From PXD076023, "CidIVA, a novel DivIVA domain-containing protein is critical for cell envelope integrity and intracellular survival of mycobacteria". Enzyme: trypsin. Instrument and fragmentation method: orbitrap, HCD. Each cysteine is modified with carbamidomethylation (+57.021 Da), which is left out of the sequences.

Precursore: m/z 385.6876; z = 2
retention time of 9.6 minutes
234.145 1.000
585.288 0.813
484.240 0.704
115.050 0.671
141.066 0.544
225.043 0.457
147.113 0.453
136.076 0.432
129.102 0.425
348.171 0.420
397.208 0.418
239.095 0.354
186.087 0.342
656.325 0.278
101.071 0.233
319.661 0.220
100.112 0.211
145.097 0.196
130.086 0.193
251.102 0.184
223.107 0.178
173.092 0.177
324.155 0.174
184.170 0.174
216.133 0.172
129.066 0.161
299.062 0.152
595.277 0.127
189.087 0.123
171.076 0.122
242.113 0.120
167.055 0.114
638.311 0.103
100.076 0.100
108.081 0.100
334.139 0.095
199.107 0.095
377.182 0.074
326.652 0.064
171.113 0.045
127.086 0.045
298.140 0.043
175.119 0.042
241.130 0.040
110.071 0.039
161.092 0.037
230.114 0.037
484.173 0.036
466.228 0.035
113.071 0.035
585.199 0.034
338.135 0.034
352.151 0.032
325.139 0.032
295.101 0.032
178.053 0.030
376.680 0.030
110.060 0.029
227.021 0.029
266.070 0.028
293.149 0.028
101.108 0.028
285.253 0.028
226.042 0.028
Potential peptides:
1) GGATSYSK	high
PTMs: none | Monoisotopic mass: 769.3606 Da | Mass error: +0.0 ppm | Matched intensity: 71% | Bonds covered: 6 of 7 | Neutral mass: 769.361 Da | Order taken from the database: none
Annotation: 101.07 -> int GA-CO; 101.11 -> K immonium; 115.05 -> b2; 129.07 -> int GA; 129.10 -> y1-H2O; 130.09 -> y1-NH3; 136.08 -> Y immonium; 145.10 -> int AT-CO; 147.11 -> y1; 161.09 -> int TS-CO; 171.08 -> int TS-H2O; 173.09 -> int AT; 186.09 -> b3; 189.09 -> int TS; 216.13 -> y2-H2O; 223.11 -> int SY-CO; 230.11 -> int GAT; 234.15 -> y2; 251.10 -> int SY; 293.15 -> y5(2+); 319.66 -> y6-H2O(2+); 334.14 -> int TSY-H2O; 338.14 -> int SYS; 348.17 -> y7-H2O(2+); 352.15 -> int TSY; 376.68 -> precursor-H2O(2+); 397.21 -> y3; 466.23 -> y4-H2O; 484.24 -> y4; 585.29 -> y5; 638.31 -> y6-H2O; 656.33 -> y6